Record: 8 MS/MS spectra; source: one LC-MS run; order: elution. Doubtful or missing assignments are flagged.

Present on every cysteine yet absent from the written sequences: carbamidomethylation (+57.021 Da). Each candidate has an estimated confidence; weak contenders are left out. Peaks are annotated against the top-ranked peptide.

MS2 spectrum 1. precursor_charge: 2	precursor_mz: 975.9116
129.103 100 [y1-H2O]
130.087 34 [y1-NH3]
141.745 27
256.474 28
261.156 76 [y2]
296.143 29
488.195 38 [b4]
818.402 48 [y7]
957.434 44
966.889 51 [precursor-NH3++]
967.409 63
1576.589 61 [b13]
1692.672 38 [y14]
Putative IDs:
1. KEDDEEEEQGEEEINK via the M+1 peak (probable, 90%)
Calculated mass: 1948.8022 Da
Bonds covered: 5 of 15
Precursor neutral mass: 1949.809 Da (M+1 peak)

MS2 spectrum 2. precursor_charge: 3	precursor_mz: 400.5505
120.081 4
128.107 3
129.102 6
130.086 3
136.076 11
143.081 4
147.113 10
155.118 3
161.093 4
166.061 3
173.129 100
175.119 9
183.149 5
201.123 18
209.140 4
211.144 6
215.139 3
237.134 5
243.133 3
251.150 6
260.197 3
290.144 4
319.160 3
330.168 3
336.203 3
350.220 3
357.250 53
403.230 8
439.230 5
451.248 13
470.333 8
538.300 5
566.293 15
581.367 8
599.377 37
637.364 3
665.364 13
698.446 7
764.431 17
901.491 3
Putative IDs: no confident match
Precursor neutral mass: 1198.630 Da

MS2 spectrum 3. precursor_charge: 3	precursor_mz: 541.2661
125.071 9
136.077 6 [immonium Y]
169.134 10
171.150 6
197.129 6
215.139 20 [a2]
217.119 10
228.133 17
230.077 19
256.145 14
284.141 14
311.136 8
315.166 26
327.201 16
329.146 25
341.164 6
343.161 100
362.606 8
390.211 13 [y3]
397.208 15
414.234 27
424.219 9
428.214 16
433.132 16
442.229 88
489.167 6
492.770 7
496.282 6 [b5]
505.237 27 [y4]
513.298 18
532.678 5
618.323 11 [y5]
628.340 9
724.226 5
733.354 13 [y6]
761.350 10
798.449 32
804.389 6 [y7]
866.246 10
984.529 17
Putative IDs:
1. EIPVGYSAADIDTNR via the M+1 peak (probable, 90%)
Calculated mass: 1619.7791 Da
Bonds covered: 6 of 14
Precursor neutral mass: 1620.776 Da (M+1 peak)

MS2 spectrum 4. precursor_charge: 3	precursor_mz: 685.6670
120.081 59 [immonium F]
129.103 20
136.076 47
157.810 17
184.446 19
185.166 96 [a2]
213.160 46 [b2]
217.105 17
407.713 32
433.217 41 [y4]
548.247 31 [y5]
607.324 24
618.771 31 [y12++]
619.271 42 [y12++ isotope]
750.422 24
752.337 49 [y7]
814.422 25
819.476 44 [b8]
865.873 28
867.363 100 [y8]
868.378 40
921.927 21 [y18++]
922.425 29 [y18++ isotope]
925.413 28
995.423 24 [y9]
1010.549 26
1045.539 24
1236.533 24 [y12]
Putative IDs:
1. VLIDLHGAPGSQN[+0.9840]GFDNSGR (probable, 90%)
Calculated mass: 2053.9817 Da
Bonds covered: 7 of 19
Precursor neutral mass: 2053.979 Da

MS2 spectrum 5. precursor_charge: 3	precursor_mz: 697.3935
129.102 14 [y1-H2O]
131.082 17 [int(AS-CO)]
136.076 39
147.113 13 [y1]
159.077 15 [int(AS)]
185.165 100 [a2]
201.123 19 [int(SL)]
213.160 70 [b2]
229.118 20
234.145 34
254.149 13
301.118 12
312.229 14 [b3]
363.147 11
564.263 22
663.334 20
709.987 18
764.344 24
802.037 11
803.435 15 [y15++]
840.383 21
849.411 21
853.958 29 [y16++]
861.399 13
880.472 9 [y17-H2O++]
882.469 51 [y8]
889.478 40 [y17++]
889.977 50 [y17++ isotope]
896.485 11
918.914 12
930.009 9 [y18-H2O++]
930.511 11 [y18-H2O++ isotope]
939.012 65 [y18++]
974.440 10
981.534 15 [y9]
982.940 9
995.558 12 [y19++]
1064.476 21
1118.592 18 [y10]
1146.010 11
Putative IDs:
1. VIVATSSSLLHVPHTLASEK via the M+1 peak (probable, 90%)
Calculated mass: 2088.1579 Da
Bonds covered: 9 of 19
Precursor neutral mass: 2089.159 Da (M+1 peak)

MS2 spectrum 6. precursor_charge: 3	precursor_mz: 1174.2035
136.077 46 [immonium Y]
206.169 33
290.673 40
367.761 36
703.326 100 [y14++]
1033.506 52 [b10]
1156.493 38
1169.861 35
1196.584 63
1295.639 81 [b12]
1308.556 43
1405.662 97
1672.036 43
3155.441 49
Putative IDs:
1. AINHPNADSLYVSTIDCGDAPGTDNTSLDEATGK via the M+1 peak (uncertain, 60%)
Precursor neutral mass: 3519.589 Da (M+1 peak)

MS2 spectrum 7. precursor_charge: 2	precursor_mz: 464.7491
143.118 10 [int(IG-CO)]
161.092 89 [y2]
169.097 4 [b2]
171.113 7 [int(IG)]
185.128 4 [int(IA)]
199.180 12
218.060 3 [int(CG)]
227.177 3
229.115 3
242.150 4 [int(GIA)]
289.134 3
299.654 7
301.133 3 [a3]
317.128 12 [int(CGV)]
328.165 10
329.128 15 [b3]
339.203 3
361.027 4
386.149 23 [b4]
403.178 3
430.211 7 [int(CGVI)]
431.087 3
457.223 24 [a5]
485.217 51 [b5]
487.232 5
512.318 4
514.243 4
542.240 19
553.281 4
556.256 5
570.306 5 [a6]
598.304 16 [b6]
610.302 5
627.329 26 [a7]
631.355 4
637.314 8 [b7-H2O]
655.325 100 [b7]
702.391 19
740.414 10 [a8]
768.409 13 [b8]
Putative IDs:
1. PACGVIGIAA (secure, 99%)
Calculated mass: 927.4848 Da
Bonds covered: 7 of 9
Precursor neutral mass: 927.484 Da

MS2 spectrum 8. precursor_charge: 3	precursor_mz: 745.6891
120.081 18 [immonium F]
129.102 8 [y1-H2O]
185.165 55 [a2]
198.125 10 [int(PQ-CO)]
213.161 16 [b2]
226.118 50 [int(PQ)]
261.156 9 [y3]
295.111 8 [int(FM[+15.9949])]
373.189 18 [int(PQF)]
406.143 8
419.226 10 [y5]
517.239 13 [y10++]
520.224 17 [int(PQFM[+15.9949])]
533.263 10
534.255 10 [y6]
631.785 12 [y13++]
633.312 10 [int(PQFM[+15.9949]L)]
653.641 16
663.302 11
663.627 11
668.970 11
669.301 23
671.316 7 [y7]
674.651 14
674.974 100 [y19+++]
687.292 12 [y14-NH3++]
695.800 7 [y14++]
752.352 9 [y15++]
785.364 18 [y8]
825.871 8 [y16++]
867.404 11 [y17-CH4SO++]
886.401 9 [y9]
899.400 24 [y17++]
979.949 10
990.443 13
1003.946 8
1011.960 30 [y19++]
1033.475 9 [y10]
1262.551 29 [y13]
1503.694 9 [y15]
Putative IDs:
1. VIPQFM[+15.9949]LQGGDFTNHN[+0.9840]GTGGK (secure, 98%)
Calculated mass: 2234.0426 Da
Bonds covered: 13 of 20
Precursor neutral mass: 2234.045 Da

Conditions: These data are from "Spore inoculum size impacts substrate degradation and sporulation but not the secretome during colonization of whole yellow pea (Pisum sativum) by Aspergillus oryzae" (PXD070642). Organisms in this study: Lathyrus oleraceus and Aspergillus oryzae RIB40. Digestion: trypsin. Spectrometer: Orbitrap Exploris 480.